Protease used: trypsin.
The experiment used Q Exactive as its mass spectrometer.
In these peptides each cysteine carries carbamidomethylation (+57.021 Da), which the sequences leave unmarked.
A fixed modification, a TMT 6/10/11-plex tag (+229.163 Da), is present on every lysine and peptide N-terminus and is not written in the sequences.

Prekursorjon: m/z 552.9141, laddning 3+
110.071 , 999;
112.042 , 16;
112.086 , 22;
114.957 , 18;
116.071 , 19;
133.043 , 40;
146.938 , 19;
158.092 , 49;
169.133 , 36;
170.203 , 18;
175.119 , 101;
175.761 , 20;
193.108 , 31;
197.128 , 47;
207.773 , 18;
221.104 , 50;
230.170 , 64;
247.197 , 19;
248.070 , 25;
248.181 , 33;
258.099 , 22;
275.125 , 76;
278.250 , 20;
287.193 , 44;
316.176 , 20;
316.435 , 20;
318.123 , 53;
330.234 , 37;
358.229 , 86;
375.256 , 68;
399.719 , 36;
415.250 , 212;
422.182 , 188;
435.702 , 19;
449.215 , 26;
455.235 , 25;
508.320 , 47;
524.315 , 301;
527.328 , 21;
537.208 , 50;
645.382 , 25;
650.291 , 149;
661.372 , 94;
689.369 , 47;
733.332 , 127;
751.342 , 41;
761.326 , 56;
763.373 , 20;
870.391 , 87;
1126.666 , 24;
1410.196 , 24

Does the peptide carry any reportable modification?
Yes, it is modified: phosphorylation on T7.

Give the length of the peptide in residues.
Peptide length = 12 residues.

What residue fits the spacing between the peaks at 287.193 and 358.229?
Gap: 71.036 | Match: alanine (A) | Residue mass: 71.037

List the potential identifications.
  GAGHHHT(ph)LDSCR (99%)

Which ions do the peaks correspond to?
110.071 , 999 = imm. H;
112.042 , 16 = unknown;
112.086 , 22 = imm. R-NH3;
114.957 , 18 = unknown;
116.071 , 19 = unknown;
133.043 , 40 = imm. C(cam);
146.938 , 19 = unknown;
158.092 , 49 = y1-NH3;
169.133 , 36 = unknown;
170.203 , 18 = unknown;
175.119 , 101 = y1;
175.761 , 20 = unknown;
193.108 , 31 = unknown;
197.128 , 47 = unknown;
207.773 , 18 = unknown;
221.104 , 50 = unknown;
230.170 , 64 = cleaved tag;
247.197 , 19 = unknown;
248.070 , 25 = SC internal;
248.181 , 33 = unknown;
258.099 , 22 = unknown;
275.125 , 76 = HH internal;
278.250 , 20 = unknown;
287.193 , 44 = b1;
316.176 , 20 = unknown;
316.435 , 20 = unknown;
318.123 , 53 = y2-NH3;
330.234 , 37 = a2;
358.229 , 86 = b2;
375.256 , 68 = unknown;
399.719 , 36 = unknown;
415.250 , 212 = b3;
422.182 , 188 = y3;
435.702 , 19 = y7-H3PO4 2+;
449.215 , 26 = unknown;
455.235 , 25 = b7-H3PO4 2+;
508.320 , 47 = unknown;
524.315 , 301 = unknown;
527.328 , 21 = unknown;
537.208 , 50 = y4;
645.382 , 25 = unknown;
650.291 , 149 = y5;
661.372 , 94 = a5;
689.369 , 47 = b5;
733.332 , 127 = y6-H3PO4;
751.342 , 41 = unknown;
761.326 , 56 = unknown;
763.373 , 20 = unknown;
870.391 , 87 = y7-H3PO4;
1126.666 , 24 = unknown;
1410.196 , 24 = unknown